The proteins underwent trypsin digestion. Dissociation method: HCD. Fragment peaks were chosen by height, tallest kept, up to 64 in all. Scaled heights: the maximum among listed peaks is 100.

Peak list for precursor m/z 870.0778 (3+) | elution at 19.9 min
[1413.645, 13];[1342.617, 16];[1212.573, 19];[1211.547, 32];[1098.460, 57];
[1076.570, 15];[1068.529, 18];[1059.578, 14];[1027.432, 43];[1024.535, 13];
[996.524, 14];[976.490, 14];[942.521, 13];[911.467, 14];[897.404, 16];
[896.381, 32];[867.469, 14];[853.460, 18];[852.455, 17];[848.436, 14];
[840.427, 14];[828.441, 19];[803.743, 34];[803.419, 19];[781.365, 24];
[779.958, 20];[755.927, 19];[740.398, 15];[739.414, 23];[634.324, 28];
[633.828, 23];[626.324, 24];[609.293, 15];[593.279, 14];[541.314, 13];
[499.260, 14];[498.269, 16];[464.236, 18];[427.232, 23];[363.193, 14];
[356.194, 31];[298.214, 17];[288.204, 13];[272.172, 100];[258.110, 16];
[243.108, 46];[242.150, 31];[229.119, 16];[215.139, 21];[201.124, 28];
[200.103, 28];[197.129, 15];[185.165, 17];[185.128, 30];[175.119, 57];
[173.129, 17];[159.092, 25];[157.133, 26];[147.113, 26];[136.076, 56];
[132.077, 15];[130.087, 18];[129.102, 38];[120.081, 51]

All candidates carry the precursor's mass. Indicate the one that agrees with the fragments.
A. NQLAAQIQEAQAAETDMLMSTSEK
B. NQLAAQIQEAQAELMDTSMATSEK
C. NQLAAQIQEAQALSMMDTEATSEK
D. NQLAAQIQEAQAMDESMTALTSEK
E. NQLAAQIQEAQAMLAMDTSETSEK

E. Number of matched b and y ions: 12 for A, 12 for B, 12 for C, 13 for D and 18 for E.

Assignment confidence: secure, 99%
Assigned peaks: y1 147.113, y3 363.193, y4 464.236, y5 593.279, y7 781.365, y8 896.381, y9 1027.432, y10 1098.460, y11 1211.547, y13 1413.645, b2 243.108, b3 356.194, b4 427.232, b5 498.269, b6 626.324, b7 739.414, b8 867.469, b9 996.524, y1-H2O 129.102, y1-NH3 130.087, b6-NH3 609.293